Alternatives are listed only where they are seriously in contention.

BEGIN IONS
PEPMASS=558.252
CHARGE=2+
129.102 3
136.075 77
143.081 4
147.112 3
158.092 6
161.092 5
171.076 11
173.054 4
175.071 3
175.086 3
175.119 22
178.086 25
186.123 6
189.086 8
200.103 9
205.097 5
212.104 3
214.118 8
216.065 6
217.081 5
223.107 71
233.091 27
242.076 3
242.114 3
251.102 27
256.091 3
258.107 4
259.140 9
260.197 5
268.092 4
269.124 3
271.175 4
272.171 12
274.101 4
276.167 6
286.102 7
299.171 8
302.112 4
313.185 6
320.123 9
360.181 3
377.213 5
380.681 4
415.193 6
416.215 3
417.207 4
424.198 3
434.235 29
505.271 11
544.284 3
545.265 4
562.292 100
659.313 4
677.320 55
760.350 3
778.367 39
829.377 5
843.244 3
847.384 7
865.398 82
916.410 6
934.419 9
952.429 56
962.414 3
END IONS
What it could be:
- YSSTDGAGTTR: confident, 99%
Elemental formula: C44H70N14O20
Calculated mass: 1114.4891 Da
Intensity explained: 81%
Cleavages seen: 10 of 10
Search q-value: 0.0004
Protein match: Autophagy-related protein 27 (MGAL_10B009357, A0A8B6E7U7)
Residues: 115-125
Residues whose order the peaks leave open: none
Ions assigned:
- 136.08: imm Y
- 158.09: y1-17
- 161.09: int. ST-28
- 171.08: int. ST-18
- 173.05: int. DG
- 175.07: int. SS
- 175.12: y1
- 189.09: int. ST
- 217.08: int. TD
- 223.11: a2
- 233.09: b2-18
- 251.10: b2
- 256.09: int. TDG-18
- 259.14: y2-17
- 274.10: int. TDG
- 276.17: y2
- 320.12: b3-18
- 377.21: y3
- 380.68: y8-18^2
- 417.21: y4-17
- 424.20: y9-18^2
- 434.24: y4
- 505.27: y5
- 544.28: y6-18
- 545.27: y6-17
- 562.29: y6
- 659.31: y7-18
- 677.32: y7
- 760.35: y8-18
- 778.37: y8
- 847.38: y9-18
- 865.40: y9
- 934.42: y10-18
- 952.43: y10

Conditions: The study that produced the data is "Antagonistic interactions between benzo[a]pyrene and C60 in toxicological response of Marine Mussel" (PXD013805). Sample source (organism): Mytilus galloprovincialis. The sample: material: digestive gland. Digestion of the proteins employed trypsin. These spectra were measured on LTQ Orbitrap Velos.